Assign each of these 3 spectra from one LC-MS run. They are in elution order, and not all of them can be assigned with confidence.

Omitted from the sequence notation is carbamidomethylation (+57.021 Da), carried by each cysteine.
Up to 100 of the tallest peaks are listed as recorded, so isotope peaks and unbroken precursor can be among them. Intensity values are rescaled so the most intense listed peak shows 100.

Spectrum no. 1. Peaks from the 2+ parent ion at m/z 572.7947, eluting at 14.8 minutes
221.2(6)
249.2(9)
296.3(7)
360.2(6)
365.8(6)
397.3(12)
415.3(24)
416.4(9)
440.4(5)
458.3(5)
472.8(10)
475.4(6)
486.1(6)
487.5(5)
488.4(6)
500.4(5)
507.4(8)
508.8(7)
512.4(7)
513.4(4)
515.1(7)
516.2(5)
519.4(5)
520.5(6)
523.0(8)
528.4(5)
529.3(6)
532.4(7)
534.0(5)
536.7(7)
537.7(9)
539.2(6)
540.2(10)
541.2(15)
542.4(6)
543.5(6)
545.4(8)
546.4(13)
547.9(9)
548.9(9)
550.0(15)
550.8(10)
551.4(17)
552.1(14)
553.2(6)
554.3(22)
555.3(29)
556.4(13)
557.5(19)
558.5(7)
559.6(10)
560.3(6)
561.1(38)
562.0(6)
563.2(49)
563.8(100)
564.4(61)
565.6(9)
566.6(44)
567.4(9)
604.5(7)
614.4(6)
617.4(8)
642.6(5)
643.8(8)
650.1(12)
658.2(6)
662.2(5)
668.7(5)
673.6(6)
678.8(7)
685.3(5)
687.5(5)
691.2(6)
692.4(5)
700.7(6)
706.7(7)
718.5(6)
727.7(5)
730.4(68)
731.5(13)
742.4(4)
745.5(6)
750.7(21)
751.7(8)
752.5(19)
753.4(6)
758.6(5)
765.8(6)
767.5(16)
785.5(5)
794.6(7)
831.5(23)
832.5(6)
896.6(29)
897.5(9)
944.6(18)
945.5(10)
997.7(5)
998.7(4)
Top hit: VTLTPEEEAR (0.45)
Assigned peaks: 730.4 y6, 831.5 y7, 944.6 y8, 472.8 y8^2, 415.3 b4, 512.4 b5, 296.3 b3-18, 397.3 b4-18, 752.5 b7-18, 563.8 precursor-18^2, 416.4 b4 M+1, 731.5 y6 M+1, 753.4 b7-18 M+1, 832.5 y7 M+1, 945.5 y8 M+1

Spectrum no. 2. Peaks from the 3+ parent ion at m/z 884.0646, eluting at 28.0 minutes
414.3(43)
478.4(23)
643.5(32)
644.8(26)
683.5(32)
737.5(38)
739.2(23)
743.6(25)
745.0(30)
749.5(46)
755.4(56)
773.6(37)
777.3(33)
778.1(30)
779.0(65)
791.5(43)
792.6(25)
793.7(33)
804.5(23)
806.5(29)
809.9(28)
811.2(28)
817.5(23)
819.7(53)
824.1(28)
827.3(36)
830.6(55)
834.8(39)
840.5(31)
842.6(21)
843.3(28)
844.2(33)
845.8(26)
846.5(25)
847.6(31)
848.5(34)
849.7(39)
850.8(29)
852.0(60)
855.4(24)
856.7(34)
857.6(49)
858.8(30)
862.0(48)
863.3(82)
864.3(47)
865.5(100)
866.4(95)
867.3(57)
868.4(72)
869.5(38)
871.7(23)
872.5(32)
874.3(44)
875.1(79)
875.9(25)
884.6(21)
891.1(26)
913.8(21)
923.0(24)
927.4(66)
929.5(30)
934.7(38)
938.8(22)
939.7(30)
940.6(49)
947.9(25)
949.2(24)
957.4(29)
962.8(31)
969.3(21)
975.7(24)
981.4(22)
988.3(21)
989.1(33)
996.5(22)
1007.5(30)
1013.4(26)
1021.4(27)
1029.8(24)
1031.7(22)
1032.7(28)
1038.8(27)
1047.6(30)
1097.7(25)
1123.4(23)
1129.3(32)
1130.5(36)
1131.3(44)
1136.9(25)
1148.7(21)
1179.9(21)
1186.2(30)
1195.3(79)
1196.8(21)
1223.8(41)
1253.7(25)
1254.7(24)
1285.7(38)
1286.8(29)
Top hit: no reliable match

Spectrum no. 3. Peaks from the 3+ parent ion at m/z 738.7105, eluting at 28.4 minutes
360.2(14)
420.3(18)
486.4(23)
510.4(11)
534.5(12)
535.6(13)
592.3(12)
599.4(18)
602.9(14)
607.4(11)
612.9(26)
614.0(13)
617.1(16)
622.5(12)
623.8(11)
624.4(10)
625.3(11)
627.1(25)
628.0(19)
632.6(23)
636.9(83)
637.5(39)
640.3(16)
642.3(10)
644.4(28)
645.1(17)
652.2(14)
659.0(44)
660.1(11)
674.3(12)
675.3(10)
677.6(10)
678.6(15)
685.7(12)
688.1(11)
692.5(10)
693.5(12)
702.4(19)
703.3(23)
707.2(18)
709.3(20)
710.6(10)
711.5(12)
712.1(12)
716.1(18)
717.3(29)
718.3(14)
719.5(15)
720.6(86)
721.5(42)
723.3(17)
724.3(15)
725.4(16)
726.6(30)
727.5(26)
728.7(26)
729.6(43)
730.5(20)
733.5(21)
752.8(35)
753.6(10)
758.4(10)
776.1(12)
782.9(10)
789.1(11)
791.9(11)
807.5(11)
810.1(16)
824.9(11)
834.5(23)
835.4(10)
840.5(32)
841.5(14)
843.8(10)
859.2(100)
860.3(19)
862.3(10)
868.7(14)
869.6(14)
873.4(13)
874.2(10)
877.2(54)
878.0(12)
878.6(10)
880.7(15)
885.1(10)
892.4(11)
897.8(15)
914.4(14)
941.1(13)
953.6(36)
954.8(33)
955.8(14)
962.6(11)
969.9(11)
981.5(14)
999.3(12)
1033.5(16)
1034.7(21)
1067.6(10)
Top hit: unassigned

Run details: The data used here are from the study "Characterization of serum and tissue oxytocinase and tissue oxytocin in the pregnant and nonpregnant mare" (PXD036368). The sample under study is from Equus caballus. Protein cleavage by trypsin. Instrument = Orbitrap Fusion. MS2 resolution: low (0.5 m/z tolerance).